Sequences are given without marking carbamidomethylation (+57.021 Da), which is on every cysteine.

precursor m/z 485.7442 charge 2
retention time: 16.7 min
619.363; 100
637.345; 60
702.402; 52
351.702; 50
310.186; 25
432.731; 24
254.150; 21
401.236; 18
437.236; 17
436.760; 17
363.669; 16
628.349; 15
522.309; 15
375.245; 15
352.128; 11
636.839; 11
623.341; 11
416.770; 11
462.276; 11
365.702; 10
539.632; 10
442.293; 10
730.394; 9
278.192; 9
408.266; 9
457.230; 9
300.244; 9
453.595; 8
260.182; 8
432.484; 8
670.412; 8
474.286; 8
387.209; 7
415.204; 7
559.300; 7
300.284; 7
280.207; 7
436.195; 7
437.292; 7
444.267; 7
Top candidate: AVT(ph)PNQVR(+6) - firm
Molecular formula: C31[13C]6H66N13O15P; Theoretical neutral mass: 969.4740 Da; Precursor error: -0.2 ppm; Share of listed intensity explained: 48%; Bond coverage: 4 of 7; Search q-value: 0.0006; Source protein: [F-actin]-monooxygenase MICAL1 (MICAL1, Q8TDZ2); Location: 473-480; Taxon: Homo sapiens; Precursor neutral mass: 969.474 Da; Order not shown by the fragments: A1-T3, V7-R8
Annotation:
619.363; 100 y5
637.345; 60 none
702.402; 52 y6-H3PO4
351.702; 50 y6-H3PO4^2+
310.186; 25 y5^2+
432.731; 24 none
254.150; 21 b3-H3PO4
401.236; 18 y7-H3PO4^2+
437.236; 17 none
436.760; 17 parent-H3PO4^2+
363.669; 16 none
628.349; 15 none
522.309; 15 y4
375.245; 15 none
352.128; 11 b3
636.839; 11 none
623.341; 11 none
416.770; 11 none
462.276; 11 none
365.702; 10 none
539.632; 10 none
442.293; 10 none
730.394; 9 none
278.192; 9 none
408.266; 9 y3
457.230; 9 none
300.244; 9 none
453.595; 8 none
260.182; 8 none
432.484; 8 none
670.412; 8 none
474.286; 8 none
387.209; 7 none
415.204; 7 none
559.300; 7 none
300.284; 7 none
280.207; 7 y2
436.195; 7 none
437.292; 7 none
444.267; 7 none

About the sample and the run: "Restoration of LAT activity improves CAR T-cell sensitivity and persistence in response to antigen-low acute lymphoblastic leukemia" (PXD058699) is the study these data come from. This sample is of Homo sapiens origin. Sample details: strain: Jurkat (CD22BBz CAR clone) co-incubated with NALM6; material: cells; time: 15 min co-incubation; extract: phosphopeptides (TiO2 and Fe-NTA enrichment); fraction: high pH fraction 5. enzyme=trypsin. Acquired on Q Exactive HF-X with HCD.